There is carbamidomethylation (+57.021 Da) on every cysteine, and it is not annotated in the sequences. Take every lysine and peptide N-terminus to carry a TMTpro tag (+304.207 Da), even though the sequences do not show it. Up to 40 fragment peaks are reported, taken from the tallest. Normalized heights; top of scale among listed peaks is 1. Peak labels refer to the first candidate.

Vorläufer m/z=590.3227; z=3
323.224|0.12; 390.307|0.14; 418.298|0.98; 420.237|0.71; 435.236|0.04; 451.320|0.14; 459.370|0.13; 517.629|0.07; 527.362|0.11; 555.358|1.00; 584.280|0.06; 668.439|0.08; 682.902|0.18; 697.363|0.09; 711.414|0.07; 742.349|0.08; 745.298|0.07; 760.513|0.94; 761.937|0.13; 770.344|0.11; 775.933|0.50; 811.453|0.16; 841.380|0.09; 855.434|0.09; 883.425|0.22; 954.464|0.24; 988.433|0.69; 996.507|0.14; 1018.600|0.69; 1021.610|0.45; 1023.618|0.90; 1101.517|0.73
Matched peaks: 745.30 -> y7, 988.43 -> y9 +SR, 1101.52 -> y10 +L, 418.30 -> b1 +L, 555.36 -> b2 +H, 668.44 -> b3 +L, 682.90 -> b9^2, 711.41 -> b10^2 +G, 775.93 -> b11^2 +E, 811.45 -> b12^2 +A, 390.31 -> a1, 527.36 -> a2
Best hit: LHLLSRPQDGEAE
Match probability: 99%
Mods: only the fixed ones
Elemental formula: C70[13C]7H126N20[15N]2O25
Intensity explained: 46%
Backbone bonds with an ion: 9 of 12
Organism: Homo sapiens
Residues the ladder does not order: S5-R6, P7-D9

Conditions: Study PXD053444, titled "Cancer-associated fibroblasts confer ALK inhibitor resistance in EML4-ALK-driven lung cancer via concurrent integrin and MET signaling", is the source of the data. Sample organism: Homo sapiens. Conditions of this sample: run type: fraction series; extract: whole proteome (no phospho-enrichment); tmt channels: vehicle (DMSO) or ALK inhibitor (AL1), monoculture or coculture with fibroblasts, 4 replicates each; fraction: 16. The protein sample was treated with trypsin for digestion. Data acquired on Q Exactive.